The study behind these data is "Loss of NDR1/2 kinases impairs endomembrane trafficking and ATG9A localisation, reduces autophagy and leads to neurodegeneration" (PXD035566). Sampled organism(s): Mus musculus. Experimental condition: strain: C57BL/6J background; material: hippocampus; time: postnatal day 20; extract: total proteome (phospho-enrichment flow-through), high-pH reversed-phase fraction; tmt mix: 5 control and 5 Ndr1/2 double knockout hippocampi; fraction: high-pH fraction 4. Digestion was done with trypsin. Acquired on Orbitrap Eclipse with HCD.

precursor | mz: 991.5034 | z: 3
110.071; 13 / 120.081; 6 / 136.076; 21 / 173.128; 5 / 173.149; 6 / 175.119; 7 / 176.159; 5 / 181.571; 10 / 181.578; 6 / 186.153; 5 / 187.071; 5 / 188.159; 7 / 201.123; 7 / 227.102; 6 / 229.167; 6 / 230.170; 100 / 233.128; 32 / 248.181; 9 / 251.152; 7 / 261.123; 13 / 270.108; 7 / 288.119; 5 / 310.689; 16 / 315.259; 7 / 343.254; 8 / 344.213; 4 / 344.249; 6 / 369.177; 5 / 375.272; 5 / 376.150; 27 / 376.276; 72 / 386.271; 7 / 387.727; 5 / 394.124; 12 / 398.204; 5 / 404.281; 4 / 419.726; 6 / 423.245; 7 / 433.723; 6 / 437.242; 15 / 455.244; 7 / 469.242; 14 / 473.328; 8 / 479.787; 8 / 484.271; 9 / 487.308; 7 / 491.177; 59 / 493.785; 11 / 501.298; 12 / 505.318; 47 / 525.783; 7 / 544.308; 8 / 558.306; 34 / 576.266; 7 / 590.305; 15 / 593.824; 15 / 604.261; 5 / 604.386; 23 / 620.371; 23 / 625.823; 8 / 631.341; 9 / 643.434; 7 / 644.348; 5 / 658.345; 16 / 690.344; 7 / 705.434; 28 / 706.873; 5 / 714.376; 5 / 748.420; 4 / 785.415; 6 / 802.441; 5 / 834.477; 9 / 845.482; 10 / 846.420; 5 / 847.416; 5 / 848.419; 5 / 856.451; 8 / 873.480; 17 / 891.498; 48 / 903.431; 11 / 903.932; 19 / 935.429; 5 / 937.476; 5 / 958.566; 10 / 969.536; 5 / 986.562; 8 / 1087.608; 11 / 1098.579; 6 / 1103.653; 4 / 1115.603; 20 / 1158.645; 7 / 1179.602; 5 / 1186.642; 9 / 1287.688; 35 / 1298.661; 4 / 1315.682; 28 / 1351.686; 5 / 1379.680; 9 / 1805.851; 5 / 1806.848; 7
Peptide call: [+229.1629]-RDFM[+15.9949]AALEAEPYDDIVGETVEK[+229.1629]
Match confidence: near certain
Could also be: none in contention
Molecular formula: C125[13C]8H208N28[15N]2O44S; Monoisotopic mass: 2971.4890 Da; Error: -0.2 ppm; Matched intensity: 61%; Cleavages seen: 16 of 21; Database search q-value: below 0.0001; Species: Mus musculus; Stretches of unproven order: F3-M4, P11-D14, I15-V16
Peaks accounted for:
230.170 tag ion
376.276 y1
491.177 int(PYDD)
891.498 y6
505.318 y2
1315.682 y10-H2O
705.434 y4
376.150 int(PYD)
604.386 y3
620.371 a3
136.076 Y immonium
1115.603 b8-CH4SO
873.480 y6-H2O
658.345 y10-H2O(2+)
590.305 b8(2+)
437.242 y6-H2O(2+)
469.242 b6(2+)
394.124 int(YDD)
501.298 b2
631.341 b3-NH3
1186.642 b9-CH4SO
1379.680 b10
834.477 y5
484.271 b2-NH3
625.823 b9(2+)
986.562 b7-CH4SO
386.271 b1
525.783 b7(2+)
487.308 y2-H2O
270.108 int(GET-H2O)
690.344 b10(2+)
251.152 b2(2+)
1806.848 b14-CH4SO M+1
433.723 b5(2+)
120.081 F immonium
1805.851 b14-CH4SO
802.441 b5-CH4SO
935.429 b14(2+)
288.119 int(GET)
937.476 b6
1351.686 a10
1179.602 b8
604.261 int(PYDDI)
398.204 b4(2+)
344.213 y4-H2O(2+)
1103.653 y8